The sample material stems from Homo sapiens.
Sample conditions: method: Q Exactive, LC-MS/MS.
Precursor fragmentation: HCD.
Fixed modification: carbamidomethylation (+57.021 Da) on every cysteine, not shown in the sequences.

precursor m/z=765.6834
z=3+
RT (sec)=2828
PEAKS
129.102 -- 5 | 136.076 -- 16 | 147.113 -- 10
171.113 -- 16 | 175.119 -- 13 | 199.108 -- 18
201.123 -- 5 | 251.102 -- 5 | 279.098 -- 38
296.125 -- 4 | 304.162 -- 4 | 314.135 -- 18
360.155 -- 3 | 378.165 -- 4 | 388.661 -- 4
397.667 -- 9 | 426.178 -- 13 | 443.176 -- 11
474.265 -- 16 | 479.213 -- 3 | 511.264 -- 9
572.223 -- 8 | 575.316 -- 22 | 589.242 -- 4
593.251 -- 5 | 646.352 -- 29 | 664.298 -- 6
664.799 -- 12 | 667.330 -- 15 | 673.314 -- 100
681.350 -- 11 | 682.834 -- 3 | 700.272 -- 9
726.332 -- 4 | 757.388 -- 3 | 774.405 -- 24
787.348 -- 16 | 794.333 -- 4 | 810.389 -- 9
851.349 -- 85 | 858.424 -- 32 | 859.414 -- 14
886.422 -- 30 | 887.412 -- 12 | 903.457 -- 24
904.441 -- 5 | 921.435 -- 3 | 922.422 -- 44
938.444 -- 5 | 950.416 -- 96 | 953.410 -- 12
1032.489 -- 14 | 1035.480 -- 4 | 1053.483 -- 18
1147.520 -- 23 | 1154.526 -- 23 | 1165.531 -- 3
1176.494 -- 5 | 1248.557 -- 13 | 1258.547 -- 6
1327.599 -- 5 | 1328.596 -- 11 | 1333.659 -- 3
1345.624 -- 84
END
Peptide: MRSM[+15.9949]ASGGGVPTDEEQATGLER (uncertain, 55%) or M[+15.9949]RSMASGGGVPTDEEQATGLER (uncertain, 45%)
The fragments leave the site open.
Protein match: Cytochrome c oxidase subunit 5B, mitochondrial (COX5B, P10606) | Location: 28-49 | Taxon: Homo sapiens | Measured neutral mass: 2294.028 Da
Marked peaks (top candidate): y1 175.119; y2 304.162; y4 474.265; y5 575.316; y6 646.352; y7 774.405; y8 903.457; y9 1032.489; y10 1147.520; y11 1248.557; y12 1345.624; y12 2+ 673.314; y18 2+ 887.412; b5 593.251; b8 794.333; b8 2+ 397.667; b9 851.349; b9 2+ 426.178; b10 950.416; y7-NH3 757.388; y8-NH3 886.422; y12-H2O 1327.599; y12-NH3 1328.596; y12-H2O 2+ 664.298; y12-NH3 2+ 664.799; b7-H2O 2+ 360.155; b8-H2O 2+ 388.661; b9-CH4SO 787.348; a10 922.422; GL internal 171.113; PT internal 199.108; PTD-H2O internal 296.125; PTD internal 314.135; PTDE internal 443.176; PTDEE internal 572.223; PTDEEQ internal 700.272